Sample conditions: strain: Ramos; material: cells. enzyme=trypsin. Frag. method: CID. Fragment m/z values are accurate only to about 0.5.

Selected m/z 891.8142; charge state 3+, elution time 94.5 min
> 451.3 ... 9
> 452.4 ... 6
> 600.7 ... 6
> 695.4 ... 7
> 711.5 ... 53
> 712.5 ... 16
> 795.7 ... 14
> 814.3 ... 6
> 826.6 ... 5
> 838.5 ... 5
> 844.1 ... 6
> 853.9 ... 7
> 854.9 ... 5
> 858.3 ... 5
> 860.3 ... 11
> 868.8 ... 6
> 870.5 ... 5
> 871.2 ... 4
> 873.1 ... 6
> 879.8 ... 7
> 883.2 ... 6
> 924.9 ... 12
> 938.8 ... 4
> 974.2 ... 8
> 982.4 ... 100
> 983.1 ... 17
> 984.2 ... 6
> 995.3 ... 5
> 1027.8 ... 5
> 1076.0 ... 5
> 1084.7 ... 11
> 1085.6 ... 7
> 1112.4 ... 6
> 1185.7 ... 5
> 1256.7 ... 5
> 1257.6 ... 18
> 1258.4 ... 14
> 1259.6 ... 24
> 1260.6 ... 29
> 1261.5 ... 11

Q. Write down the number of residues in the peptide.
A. Peptide length = 14 residues.

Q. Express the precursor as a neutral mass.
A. It is 2672.421 Da, since (m/z − 1.00728) × 3 gives that value.

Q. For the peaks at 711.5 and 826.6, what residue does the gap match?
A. The difference is 115.1, which corresponds to aspartate (D), residue mass 115.0.

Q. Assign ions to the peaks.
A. 451.3 y1, 711.5 y3, 826.6 y4, 695.4 y6²⁺, 795.7 y8²⁺, 983.1 y11²⁺, 838.5 b4, 1084.7 b6, 1185.7 b7, 924.9 b10²⁺, 982.4 b11²⁺, 844.1 y9-H2O²⁺, 712.5 y3 iso1, 1085.6 b6 iso1

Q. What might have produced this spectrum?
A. (+304.21)-FQEEMDTVMK(+304.21)DPYK(+304.21) [near certain, 99%]

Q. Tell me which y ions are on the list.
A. y1, y3, y4, y6, y8 and y11.

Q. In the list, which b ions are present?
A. b4, b6, b7, b10 and b11.

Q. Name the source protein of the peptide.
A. Nucleolar GTP-binding protein 2 (GNL2, Q13823), residues 95 to 108.